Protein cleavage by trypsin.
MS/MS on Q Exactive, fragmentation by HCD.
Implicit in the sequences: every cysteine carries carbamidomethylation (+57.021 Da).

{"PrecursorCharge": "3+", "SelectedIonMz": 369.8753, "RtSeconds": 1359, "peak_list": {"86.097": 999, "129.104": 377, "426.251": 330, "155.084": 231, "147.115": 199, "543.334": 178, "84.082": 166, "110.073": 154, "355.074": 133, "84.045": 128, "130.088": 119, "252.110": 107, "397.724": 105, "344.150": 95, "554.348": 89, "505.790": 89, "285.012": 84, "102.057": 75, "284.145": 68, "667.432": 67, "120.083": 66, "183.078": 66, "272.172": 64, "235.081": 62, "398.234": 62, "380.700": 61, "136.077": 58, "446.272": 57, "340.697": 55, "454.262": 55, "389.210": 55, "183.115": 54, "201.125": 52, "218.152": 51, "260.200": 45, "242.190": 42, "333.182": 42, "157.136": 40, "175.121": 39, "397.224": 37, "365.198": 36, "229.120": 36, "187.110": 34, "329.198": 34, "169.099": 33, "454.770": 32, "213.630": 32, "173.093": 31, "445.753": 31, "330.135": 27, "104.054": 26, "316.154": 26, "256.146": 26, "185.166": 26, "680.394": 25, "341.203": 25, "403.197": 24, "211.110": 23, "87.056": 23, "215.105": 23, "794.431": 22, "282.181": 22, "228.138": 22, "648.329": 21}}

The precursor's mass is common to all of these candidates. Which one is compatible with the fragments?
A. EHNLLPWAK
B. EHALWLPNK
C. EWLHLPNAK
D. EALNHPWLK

Choose D, EALNHPWLK. Matched fragment ions of the b and y series: 2 for A, 1 for B, 2 for C and 10 for D.

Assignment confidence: 99%
Peaks accounted for: 84.045 immonium E-H2O, 84.082 immonium K-NH3, 86.097 immonium L/I, 87.056 immonium N, 102.057 a1, 110.073 immonium H, 129.104 y1-H2O, 130.088 y1-NH3, 147.115 y1, 173.093 a2, 183.078 b2-H2O, 228.138 int(LN), 242.190 y2-H2O, 252.110 int(NH), 260.200 y2, 272.172 y4 2+, 340.697 y5 2+, 365.198 int(LNH), 389.210 y6-NH3 2+, 397.224 int(PWL), 397.724 y6 2+, 445.753 y7-NH3 2+, 446.272 y3, 454.262 y7 2+, 543.334 y4, 680.394 y5, 794.431 y6